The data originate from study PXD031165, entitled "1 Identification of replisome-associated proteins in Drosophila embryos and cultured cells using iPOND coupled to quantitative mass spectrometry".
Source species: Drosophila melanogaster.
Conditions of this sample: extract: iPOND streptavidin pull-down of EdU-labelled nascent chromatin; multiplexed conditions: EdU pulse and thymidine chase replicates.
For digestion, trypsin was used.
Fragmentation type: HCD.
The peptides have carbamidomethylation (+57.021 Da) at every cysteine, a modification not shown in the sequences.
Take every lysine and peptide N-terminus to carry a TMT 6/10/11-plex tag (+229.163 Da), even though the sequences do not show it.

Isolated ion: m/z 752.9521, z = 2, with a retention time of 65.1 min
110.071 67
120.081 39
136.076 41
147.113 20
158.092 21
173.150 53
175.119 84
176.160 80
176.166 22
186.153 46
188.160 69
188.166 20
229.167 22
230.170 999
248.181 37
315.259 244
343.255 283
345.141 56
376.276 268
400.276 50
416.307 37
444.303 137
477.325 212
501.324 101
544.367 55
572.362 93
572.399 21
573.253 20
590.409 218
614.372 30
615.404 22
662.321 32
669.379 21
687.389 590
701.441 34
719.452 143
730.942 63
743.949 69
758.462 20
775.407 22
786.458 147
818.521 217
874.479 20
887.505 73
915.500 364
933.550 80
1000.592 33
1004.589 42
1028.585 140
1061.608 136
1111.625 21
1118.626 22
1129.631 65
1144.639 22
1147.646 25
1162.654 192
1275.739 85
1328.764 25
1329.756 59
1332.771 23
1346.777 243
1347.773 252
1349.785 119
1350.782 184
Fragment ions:
intact tag	230.170
b5	687.389
b7	915.500
b1	343.255
y1	376.276
a1	315.259
y3	590.409
y5	818.521
y2	477.325
y9	1162.654
b6	786.458
y4	719.452
b8	1028.585
b2	444.303
y8	1061.608
b3	501.324
b4	572.362
y6	933.550
a7	887.505
precursor-H2O 2+	743.949
b9	1129.631
internal-TGAD	345.141
a4	544.367
y7	1004.589
a2	416.307
y4-H2O	701.441
a8	1000.592
y9-H2O	1144.639
b9-H2O	1111.625
y3-H2O	572.399
b5-H2O	669.379
a6	758.462
Proposed peptides:
1. LTGADVELTK [99%]
Precursor mass error: -1.2 ppm
Backbone bonds with an ion: 9 of 9
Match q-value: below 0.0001